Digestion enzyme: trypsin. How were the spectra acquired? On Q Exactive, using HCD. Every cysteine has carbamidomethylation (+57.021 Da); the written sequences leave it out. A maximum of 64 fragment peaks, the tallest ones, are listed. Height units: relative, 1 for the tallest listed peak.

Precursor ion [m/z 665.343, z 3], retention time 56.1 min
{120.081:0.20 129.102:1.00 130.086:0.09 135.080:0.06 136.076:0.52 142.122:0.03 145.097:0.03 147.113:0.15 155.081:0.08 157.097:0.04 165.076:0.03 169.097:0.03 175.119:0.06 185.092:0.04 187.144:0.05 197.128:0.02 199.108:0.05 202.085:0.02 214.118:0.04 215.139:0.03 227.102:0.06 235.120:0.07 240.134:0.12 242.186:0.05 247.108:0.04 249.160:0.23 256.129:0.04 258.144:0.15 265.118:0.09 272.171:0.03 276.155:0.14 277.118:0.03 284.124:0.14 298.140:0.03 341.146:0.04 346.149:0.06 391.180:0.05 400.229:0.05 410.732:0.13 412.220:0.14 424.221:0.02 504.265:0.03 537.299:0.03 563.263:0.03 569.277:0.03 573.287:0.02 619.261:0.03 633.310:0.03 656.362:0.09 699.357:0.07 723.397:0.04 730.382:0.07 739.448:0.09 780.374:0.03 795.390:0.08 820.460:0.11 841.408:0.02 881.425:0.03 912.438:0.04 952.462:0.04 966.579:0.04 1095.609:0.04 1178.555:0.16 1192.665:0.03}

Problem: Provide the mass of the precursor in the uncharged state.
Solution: Neutral mass = 3 × (m/z − 1.00728) = 1993.007 Da.

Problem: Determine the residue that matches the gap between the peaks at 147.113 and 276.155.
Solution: The observed gap, 129.042, agrees with the residue mass of glutamate (E), 129.043.

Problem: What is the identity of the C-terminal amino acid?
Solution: It is lysine (K).

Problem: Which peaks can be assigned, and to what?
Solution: imm. F = 120.081; y1-H2O+ = 129.102; y1-NH3+ = 130.086; imm. Y = 136.076; y1+ = 147.113; a2+ = 249.160; y2-H2O+ = 258.144; y2+ = 276.155; int(PGE) = 284.124; int(PEA) = 298.140; y3+ = 391.180; int(KPGE) = 412.220; y4+ = 504.265; y5+ = 633.310; y6+ = 780.374; y14++ = 795.390; y7+ = 881.425; y8+ = 952.462; y10+ = 1178.555

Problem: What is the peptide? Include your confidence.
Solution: YLKPGEKPEATFELDEK
Chance of being right: 99%

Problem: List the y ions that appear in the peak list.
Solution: y1, y2, y3, y4, y5, y6, y7, y8, y10 and y14.

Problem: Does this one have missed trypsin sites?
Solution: There are none.

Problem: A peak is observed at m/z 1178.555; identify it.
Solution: At m/z 1178.555: y10+, corresponding to the last 10 residues (PEATFELDEK), charge 1+.